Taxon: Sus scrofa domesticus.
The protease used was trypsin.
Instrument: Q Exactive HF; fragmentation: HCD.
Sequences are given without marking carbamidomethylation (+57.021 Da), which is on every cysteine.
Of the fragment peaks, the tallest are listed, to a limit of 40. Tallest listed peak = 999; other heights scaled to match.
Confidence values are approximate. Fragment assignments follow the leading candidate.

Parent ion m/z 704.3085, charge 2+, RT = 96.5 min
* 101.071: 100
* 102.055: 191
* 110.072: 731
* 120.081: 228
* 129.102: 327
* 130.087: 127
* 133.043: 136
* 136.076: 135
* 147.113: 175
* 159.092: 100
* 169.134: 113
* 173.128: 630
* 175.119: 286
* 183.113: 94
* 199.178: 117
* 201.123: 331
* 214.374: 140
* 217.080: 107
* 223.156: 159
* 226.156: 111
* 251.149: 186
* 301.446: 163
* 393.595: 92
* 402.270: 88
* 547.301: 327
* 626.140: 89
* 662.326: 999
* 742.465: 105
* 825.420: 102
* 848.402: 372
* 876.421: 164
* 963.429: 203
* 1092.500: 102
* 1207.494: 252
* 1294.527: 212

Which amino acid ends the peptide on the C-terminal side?
R (arginine).

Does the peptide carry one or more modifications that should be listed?
No.

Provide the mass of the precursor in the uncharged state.
1406.602 Da, where the mass equals 2 times (m/z − 1.00728).

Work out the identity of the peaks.
y1 = 175.119, y4 = 547.301, y5 = 662.326, y6 = 848.402, y7 = 963.429, y9 = 1207.494, y10 = 1294.527, b2 = 201.123, b2-H2O = 183.113, a2 = 173.128, imm Q = 101.071, imm E = 102.055, imm W = 159.092

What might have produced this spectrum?
1. ISDEDWDMIQR [0.90]